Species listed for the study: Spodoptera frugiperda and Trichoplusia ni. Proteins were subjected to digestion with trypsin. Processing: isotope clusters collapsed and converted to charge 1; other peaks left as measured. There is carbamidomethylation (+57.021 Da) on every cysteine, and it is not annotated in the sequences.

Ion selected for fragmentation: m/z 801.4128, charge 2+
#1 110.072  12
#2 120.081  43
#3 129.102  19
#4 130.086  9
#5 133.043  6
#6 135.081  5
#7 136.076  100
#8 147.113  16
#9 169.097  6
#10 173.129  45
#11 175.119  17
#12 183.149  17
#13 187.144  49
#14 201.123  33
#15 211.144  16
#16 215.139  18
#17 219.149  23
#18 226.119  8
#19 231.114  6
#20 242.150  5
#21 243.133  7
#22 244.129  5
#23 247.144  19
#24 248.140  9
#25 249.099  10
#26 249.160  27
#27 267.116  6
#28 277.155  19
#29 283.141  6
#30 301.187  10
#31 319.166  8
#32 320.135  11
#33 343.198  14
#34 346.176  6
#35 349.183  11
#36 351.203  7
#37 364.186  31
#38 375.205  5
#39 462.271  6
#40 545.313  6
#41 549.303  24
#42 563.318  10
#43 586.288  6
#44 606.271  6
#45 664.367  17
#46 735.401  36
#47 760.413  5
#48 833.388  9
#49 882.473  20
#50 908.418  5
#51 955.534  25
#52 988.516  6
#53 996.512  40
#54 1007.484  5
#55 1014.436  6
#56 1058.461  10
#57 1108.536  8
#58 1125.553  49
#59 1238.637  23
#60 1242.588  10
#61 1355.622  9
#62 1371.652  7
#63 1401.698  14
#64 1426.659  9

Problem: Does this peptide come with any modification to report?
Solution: No, none to report.

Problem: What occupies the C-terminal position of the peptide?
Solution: R, that is, arginine.

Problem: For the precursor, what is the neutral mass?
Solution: By the relation M = (m/z − 1.00728) × 2, M is 1600.811 Da.

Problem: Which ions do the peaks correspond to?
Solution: 175.119 is y1+ +R; 349.183 is y3+ +SS; 462.271 is y4+ +L; 563.318 is y5+ +T; 664.367 is y6+ +T; 735.401 is y7+ +A; 882.473 is y8+ +F; 996.512 is y9+ +N; 1125.553 is y10+ +E; 1238.637 is y11+ +L; 1401.698 is y12+ +Y; 201.123 is b2+ +SI; 364.186 is b3+ +Y; 1108.536 is y10-NH3+; 346.176 is b3-H2O+; 173.129 is a2+; 187.144 is int(TL-CO); 215.139 is int(TL); 243.133 is int(LE); 249.160 is int(IY-CO); 277.155 is int(IY); 120.081 is Imm-F; 136.076 is Imm-Y

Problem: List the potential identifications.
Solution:
#1 SIYLENFATTLSSR	0.99